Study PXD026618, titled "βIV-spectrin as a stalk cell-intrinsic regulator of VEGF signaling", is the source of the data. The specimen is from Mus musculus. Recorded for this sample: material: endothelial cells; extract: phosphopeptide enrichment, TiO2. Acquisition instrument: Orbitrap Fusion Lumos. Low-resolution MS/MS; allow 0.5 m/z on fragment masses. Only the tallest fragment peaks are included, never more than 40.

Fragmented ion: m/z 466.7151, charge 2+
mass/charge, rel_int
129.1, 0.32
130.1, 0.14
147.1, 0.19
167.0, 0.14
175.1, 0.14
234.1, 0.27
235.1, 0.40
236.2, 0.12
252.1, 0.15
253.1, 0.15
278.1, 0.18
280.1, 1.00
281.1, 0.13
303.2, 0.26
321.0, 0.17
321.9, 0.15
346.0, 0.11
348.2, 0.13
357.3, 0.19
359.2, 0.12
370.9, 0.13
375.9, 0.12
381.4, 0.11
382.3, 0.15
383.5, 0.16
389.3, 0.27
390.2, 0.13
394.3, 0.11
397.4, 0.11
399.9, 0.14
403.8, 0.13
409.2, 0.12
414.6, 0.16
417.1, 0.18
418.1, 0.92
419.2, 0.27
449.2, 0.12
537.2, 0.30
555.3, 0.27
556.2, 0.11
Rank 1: S[Phospho]PLHPSSK, near certain, 99%
PTMs: phosphorylation on S1 | Calculated monoisotopic mass: 931.4164 Da | Mass error: -0.9 ppm | Explained intensity: 31% | Cleavages seen: 4 of 7 | Source protein: Transcription factor E2F8 (E2f8, Q58FA4) | Observed mass: 931.416 Da
Interpreted peaks: y1 +K at 147.1 | y2 +S at 234.1 | y3 +S at 321.0 | y5 +HP at 555.3 | y1-18 at 129.1 | b2-98 at 167.0 | b3-98 at 280.1 | b4-98 at 417.1 | y5 isotope at 556.2